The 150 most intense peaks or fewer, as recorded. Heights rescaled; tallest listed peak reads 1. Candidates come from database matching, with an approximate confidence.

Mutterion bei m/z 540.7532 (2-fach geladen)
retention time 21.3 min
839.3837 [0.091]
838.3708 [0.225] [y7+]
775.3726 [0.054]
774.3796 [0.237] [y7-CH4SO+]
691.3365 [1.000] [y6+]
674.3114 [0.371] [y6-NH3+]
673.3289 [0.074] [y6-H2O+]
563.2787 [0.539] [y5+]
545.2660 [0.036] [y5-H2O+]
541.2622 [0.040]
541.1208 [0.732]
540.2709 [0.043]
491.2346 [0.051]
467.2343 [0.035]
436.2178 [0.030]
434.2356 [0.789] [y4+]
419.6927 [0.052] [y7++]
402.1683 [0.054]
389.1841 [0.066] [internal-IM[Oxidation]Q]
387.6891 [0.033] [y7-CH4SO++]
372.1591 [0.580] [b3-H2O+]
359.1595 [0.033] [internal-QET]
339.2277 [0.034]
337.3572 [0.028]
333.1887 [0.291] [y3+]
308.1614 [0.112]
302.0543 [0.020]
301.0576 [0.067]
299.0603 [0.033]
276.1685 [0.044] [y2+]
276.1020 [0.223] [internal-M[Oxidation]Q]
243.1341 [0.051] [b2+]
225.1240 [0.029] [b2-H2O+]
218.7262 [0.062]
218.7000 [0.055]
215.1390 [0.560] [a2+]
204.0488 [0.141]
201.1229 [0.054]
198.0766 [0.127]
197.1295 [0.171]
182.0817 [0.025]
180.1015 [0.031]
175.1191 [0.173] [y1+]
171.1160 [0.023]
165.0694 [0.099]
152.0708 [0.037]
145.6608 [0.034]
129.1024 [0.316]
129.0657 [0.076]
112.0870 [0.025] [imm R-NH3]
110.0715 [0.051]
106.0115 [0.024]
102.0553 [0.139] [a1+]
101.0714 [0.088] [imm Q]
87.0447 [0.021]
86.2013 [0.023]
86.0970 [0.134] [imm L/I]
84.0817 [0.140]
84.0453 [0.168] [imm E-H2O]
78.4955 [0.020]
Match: EIM[Oxidation]QETGTR
Posterior probability: 99%
Also possible: none found
Molecular formula: C42H73N13O18S
Monoisotopic mass: 1079.4917 Da
Precursor mass error: +0.1 ppm
Matched intensity: 67%
Bonds covered: 7 of 8
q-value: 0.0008
From protein: Vigilin (HDLBP, Q00341)
Taxon: Homo sapiens
Measured neutral mass: 1079.492 Da
Residues the ladder does not order: E1-I2

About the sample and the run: Material from Homo sapiens was analysed. Conditions of this sample: extract: MHC class I immunoprecipitated peptides. The peptides were measured without protease digestion. Acquired on orbitrap.